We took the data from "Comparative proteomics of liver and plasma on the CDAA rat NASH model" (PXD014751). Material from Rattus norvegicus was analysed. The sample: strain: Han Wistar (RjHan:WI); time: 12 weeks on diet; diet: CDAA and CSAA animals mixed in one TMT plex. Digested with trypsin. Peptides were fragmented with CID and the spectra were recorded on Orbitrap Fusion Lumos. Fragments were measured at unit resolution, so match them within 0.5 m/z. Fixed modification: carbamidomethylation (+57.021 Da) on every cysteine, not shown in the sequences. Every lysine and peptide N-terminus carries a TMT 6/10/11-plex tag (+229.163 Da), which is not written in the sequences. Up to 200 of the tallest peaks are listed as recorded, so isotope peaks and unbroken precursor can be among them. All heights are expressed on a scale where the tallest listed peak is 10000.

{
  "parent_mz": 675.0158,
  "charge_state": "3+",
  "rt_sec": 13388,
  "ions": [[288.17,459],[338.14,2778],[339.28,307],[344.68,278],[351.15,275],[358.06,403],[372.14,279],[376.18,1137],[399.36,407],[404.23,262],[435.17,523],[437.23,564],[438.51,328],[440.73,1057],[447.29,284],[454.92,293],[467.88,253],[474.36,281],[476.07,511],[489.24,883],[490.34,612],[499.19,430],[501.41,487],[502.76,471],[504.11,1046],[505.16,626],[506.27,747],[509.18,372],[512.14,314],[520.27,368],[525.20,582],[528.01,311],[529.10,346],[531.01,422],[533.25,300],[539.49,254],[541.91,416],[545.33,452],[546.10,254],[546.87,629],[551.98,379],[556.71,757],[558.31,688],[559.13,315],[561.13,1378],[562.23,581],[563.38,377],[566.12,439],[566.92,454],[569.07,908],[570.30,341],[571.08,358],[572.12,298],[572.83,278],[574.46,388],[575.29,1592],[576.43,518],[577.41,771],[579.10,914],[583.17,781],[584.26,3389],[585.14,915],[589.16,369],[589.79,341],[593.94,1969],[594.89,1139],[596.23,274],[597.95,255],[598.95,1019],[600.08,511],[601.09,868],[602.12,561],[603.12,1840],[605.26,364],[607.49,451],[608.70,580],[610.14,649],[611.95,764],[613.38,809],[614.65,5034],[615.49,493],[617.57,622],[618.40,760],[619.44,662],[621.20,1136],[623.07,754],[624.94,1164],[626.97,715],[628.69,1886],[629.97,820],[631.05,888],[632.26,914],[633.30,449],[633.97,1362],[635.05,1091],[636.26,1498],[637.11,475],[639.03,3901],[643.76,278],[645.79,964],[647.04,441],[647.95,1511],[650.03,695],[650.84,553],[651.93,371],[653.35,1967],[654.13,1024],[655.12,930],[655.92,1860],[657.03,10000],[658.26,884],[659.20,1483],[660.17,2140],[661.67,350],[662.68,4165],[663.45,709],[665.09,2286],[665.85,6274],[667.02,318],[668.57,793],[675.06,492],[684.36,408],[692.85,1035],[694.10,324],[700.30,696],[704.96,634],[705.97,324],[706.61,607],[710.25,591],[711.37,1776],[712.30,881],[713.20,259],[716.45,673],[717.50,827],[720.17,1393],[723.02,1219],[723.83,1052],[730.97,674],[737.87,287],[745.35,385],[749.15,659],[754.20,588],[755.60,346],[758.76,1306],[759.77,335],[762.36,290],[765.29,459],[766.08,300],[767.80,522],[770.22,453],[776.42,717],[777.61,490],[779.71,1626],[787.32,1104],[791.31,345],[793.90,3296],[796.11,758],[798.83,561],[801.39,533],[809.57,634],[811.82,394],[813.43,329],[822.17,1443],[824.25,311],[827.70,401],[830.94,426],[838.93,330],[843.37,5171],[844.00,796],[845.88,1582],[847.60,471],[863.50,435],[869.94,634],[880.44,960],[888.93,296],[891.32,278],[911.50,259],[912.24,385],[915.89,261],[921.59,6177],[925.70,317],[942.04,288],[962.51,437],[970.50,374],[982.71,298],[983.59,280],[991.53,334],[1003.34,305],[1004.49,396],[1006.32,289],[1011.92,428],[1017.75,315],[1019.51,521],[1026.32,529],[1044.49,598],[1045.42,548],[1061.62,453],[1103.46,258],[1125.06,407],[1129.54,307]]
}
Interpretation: FIAVGYVDDTEFVRY (confidence 90%)
Modified residues: only the fixed ones | Elemental formula: C93[13C]4H140N19[15N]O27 | Calculated monoisotopic mass: 2022.0301 Da | Bond coverage: 8 of 14 | Precursor neutral mass: 2022.026 Da | Termini: one end was not made by the enzyme | Order taken from the database: F1-A3, V4-G5, V7-T10
Peaks accounted for: [(338.14, "y2+"), (437.23, "y3+"), (584.26, "y4+"), (561.13, "b3+"), (717.50, "b5+"), (880.44, "b6+"), (655.92, "b10++"), (793.90, "b12++"), (843.37, "b13++"), (921.59, "b14++"), (562.23, "b3+ iso1"), (585.14, "y4+ iso1")]